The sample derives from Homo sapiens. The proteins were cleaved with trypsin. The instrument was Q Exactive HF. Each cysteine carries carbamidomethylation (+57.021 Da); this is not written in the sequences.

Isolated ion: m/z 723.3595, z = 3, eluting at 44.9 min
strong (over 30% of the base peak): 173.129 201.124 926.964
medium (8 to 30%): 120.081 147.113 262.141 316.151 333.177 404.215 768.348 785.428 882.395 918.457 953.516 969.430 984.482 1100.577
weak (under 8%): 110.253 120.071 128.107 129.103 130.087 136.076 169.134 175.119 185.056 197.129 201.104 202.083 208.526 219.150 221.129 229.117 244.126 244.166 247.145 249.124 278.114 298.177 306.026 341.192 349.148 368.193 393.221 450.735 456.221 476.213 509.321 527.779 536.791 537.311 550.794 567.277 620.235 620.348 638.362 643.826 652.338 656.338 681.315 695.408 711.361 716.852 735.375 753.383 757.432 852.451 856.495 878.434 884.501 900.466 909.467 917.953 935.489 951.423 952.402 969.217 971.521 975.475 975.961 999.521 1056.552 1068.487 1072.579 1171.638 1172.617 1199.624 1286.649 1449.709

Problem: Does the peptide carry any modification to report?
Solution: No, nothing to report.

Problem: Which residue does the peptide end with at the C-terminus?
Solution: Lysine, symbol K.

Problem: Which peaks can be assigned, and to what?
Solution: 147.113: y1 +K, 262.141: y2 +D, 333.177: y3 +A, 404.215: y4 +A, 567.277: y5 +Y, 681.315: y6 +N, 768.348: y7 +S, 882.395: y8 +N, 969.430: y9 +S, 1068.487: y10 +V, 878.434: y16 2+, 926.964: y17 2+ +P, 984.482: y18 2+ +D, 201.124: b2 +SL, 316.151: b3 +D, 656.338: b6 +PSR, 753.383: b7 +P, 852.451: b8 +V, 953.516: b9 +T, 1100.577: b10 +F, 550.794: b10 2+, 1199.624: b11 +V, 918.457: b17 2+, 129.103: y1-H2O, 130.087: y1-NH3, 244.126: y2-H2O, 951.423: y9-H2O, 952.402: y9-NH3, 476.213: y9-H2O 2+, 917.953: y17-H2O 2+, 975.475: y18-H2O 2+, 975.961: y18-NH3 2+, 735.375: b7-H2O, 368.193: b7-H2O 2+, 935.489: b9-H2O, 173.129: a2, 1072.579: a10, 169.134: int. PV-CO, 197.129: int. PV, 202.083: int. SN, 219.150: int. FV-CO, 221.129: int. TF-CO, 229.117: int. LD, 247.145: int. FV, 249.124: int. TF, 278.114: int. NY, 298.177: int. PVT, 341.192: int. PSR, 349.148: int. NYA, 456.221: int. DPSR, 638.362: int. PSRPVT, 120.081: imm. F, 136.076: imm. Y

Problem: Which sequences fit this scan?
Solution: SLDPSRPVTFVSNSNYAADK
Match confidence: very high

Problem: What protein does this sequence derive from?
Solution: Beta-glucuronidase (GUSB, P08236), residues 472 to 491.

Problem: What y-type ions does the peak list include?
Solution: y1, y2, y3, y4, y5, y6, y7, y8, y9, y10, y16, y17 and y18.

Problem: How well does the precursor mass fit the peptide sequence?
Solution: The calculated value is m/z 723.3588, and the resulting error is +1.0 ppm.

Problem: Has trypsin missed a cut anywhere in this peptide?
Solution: None present.